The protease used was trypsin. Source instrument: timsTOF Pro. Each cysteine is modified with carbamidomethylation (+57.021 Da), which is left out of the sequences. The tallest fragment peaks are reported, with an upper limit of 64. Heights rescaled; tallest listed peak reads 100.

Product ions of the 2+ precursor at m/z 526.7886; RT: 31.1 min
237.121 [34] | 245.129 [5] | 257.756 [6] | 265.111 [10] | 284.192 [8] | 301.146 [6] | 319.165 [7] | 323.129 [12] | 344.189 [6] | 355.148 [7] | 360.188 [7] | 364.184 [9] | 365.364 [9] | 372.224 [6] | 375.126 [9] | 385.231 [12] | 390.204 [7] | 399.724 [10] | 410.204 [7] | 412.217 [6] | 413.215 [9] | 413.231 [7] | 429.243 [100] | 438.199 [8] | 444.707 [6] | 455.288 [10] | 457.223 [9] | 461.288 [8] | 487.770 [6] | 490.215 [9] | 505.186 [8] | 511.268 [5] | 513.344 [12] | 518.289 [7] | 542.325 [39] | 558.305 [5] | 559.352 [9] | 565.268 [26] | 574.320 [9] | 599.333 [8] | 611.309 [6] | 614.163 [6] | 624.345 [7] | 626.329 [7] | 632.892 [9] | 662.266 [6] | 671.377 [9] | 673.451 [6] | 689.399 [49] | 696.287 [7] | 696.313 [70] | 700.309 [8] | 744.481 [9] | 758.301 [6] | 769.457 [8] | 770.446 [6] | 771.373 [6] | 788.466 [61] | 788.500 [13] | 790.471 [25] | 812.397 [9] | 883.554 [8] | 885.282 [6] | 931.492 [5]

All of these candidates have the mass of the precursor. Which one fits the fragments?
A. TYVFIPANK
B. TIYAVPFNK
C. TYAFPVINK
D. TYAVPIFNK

A. Matches (b and y ions) = 6 for A, 0 for B, 1 for C and 1 for D.

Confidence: near certain
Marked peaks:
237.121	a2+
364.184	b3+
410.204	int. YVF
412.217	y4-NH3+
429.243	y4+
518.289	prec-NH3++
542.325	y5+
624.345	b5+
689.399	y6+
788.466	y7+